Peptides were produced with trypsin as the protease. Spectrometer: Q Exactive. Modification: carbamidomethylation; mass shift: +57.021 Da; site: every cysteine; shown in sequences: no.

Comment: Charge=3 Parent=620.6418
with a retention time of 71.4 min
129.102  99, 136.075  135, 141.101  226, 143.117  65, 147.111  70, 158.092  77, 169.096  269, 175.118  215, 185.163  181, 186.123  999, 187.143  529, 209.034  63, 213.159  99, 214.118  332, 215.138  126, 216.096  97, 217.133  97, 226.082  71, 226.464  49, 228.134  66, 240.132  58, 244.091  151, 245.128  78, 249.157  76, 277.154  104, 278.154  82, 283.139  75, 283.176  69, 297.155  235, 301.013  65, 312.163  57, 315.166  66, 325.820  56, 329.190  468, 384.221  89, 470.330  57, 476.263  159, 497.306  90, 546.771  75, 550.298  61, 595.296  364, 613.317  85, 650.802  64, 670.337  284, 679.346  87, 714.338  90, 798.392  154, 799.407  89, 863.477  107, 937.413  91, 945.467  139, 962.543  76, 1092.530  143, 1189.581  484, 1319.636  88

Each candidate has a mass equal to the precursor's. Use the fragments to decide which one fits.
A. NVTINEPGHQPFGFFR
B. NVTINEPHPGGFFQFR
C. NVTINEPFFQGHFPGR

Answer: C

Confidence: confident, 99%
Assigned peaks: a2 186.123; int. TI-CO 187.143; y10 1189.581; y3 329.190; y10 2+ 595.296; b2 214.118; y6 670.337; b3-H2O 297.155; y1 175.118; y4 476.263; y7 798.392; int. NE 244.091; y9 1092.530; y8 945.467; int. TI 215.138; int. NE-CO 216.096; int. PF-CO 217.133; y5 613.317; int. PF 245.128; y1-NH3 158.092; y9 2+ 546.771; int. NE-H2O 226.082; int. IN 228.134; b3 315.166; y11-H2O 2+ 650.802; y3-NH3 312.163